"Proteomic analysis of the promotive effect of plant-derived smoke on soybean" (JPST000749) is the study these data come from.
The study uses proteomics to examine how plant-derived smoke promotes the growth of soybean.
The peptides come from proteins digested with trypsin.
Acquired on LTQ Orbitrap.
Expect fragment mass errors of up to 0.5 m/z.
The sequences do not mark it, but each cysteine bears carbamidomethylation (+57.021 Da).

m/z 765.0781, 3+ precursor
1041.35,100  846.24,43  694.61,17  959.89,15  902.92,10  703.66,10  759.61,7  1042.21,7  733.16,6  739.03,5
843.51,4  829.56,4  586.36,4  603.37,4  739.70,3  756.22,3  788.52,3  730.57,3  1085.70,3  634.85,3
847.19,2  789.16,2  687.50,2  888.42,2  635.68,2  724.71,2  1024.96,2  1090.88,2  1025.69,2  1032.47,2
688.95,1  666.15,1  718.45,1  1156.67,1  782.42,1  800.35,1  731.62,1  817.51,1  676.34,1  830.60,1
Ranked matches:
#1 LVYNIDVAHPENVVENAGIVK (confidence 99%)
Formula: C103H165N27O32 | Mass error: +0.5 ppm | Cleavages seen: 9 of 20 | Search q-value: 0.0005
Peaks accounted for:
1041.35,100[y19 2+]  846.24,43[y16 2+]  694.61,17[y19 3+ or y13-H2O 2+]  959.89,15[y18 2+]  902.92,10[y17 2+]  703.66,10[y13 2+]  759.61,7[?]  1042.21,7[?]  733.16,6[b13 2+]  739.03,5[y14 2+]
843.51,4[?]  829.56,4[y8]  586.36,4[?]  603.37,4[b5]  739.70,3[?]  756.22,3[?]  788.52,3[y15 2+]  730.57,3[?]  1085.70,3[?]  634.85,3[y12 2+]
847.19,2[?]  789.16,2[?]  687.50,2[?]  888.42,2[b8]  635.68,2[?]  724.71,2[?]  1024.96,2[?]  1090.88,2[?]  1025.69,2[?]  1032.47,2[?]
688.95,1[?]  666.15,1[?]  718.45,1[?]  1156.67,1[?]  782.42,1[?]  800.35,1[?]  731.62,1[?]  817.51,1[?]  676.34,1[?]  830.60,1[y8 iso1]